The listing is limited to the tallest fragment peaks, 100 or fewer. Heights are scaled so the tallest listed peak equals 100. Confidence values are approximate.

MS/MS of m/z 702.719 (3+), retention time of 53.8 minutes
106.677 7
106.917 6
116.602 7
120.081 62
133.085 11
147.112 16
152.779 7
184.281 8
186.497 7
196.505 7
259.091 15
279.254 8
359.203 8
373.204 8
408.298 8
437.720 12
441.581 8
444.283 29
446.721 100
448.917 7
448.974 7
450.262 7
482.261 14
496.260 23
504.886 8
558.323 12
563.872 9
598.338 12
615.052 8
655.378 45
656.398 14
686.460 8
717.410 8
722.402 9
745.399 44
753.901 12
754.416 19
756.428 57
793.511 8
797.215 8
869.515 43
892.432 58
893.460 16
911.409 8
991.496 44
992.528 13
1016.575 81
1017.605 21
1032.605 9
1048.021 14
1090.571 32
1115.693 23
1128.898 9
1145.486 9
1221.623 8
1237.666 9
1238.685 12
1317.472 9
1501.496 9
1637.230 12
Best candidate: SGRPISFM(ox)VVFITPNPLSK (99%)
Molecular formula: C97H156N24O26S
Monoisotopic mass: 2105.1343 Da
Matched intensity: 61%
Bond coverage: 11 of 18
Source protein: Rho guanine nucleotide exchange factor 10-like protein (ARHGEF10L, Q9HCE6)
Residues: 725-743
Stretches of unproven order: S1-S6, P16-S18
Peak assignments: 120.08 -> imm(F) | 147.11 -> y1 | 373.20 -> b7^2 | 437.72 -> b8-18^2 | 444.28 -> y4 | 446.72 -> b8^2 | 496.26 -> b9^2 | 558.32 -> y5 | 598.34 -> b6 | 655.38 -> y6 | 745.40 -> b7 | 756.43 -> y7 | 869.52 -> y8 | 892.43 -> b8 | 991.50 -> b9 | 1016.58 -> y9 | 1090.57 -> b10

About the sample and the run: The analysed material came from Homo sapiens. Protein digestion was performed with trypsin. Fragmentation | HCD.